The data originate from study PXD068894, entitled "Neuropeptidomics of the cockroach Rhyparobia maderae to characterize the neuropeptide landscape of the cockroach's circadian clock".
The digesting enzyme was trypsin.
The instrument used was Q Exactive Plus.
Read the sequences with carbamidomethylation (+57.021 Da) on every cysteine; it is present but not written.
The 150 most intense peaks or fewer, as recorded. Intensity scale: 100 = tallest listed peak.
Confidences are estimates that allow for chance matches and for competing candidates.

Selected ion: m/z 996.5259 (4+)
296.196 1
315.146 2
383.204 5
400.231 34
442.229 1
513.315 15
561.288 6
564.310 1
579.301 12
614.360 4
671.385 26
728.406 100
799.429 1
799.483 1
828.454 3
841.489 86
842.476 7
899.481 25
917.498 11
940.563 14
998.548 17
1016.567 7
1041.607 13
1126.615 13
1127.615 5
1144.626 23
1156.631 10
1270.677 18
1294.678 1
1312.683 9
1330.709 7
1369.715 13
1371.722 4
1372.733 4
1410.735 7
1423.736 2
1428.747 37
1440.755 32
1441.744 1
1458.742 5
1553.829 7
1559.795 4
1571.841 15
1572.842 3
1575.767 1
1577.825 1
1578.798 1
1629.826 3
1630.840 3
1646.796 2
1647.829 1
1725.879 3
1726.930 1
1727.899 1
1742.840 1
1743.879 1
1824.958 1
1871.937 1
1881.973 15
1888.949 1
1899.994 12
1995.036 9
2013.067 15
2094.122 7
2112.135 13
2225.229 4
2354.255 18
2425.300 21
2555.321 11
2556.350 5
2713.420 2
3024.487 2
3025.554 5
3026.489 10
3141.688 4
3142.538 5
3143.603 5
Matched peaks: nothing assigned
ID: no confident match
Precursor neutral mass: 3982.074 Da